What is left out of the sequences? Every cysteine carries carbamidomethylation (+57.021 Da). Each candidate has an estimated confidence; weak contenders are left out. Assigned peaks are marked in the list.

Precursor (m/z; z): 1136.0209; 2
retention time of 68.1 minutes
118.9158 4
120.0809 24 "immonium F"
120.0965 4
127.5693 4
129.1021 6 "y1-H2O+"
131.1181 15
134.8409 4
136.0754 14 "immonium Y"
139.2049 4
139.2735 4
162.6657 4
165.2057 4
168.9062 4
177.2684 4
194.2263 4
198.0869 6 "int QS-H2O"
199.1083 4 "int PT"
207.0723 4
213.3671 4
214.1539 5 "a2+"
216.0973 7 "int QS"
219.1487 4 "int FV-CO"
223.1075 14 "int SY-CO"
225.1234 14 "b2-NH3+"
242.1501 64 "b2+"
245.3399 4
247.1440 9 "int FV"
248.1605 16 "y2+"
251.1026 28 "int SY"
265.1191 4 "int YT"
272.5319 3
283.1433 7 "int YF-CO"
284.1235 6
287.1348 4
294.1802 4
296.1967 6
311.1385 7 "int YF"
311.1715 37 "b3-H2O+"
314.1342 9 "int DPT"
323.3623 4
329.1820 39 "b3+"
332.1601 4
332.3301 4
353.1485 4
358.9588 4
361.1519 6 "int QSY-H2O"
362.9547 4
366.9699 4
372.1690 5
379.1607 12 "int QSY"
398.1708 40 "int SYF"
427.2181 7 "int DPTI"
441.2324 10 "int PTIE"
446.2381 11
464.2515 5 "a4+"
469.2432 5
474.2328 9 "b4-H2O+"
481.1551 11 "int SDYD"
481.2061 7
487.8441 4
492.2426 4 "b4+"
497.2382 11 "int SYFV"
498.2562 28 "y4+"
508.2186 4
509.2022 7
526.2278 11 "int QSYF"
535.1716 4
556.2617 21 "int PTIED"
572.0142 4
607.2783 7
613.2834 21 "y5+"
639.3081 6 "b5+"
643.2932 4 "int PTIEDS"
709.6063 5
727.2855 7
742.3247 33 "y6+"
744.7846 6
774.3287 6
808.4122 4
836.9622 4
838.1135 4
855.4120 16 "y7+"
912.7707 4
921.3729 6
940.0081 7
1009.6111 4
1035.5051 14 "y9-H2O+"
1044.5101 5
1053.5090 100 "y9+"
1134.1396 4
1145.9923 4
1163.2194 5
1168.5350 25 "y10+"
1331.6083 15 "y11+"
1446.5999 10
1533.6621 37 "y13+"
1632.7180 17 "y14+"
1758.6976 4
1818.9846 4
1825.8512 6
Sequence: IQSYFVSDYDPTIEDSYTK
Chance of being right: 99%
Theoretical neutral mass: 2270.0267 Da; Matched intensity: 74%; From protein: Ras-related protein R-Ras (RRAS, P10301); Location: 50-68

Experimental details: Biological source: Homo sapiens. The sample: clinical group: histologically normal; time: adult; material: prostate; extract: basic reversed-phase peptide fractionation; method: basic reversed-phase fractionation, LTQ Orbitrap Elite; fraction: 10. For these spectra the fragmentation method was HCD.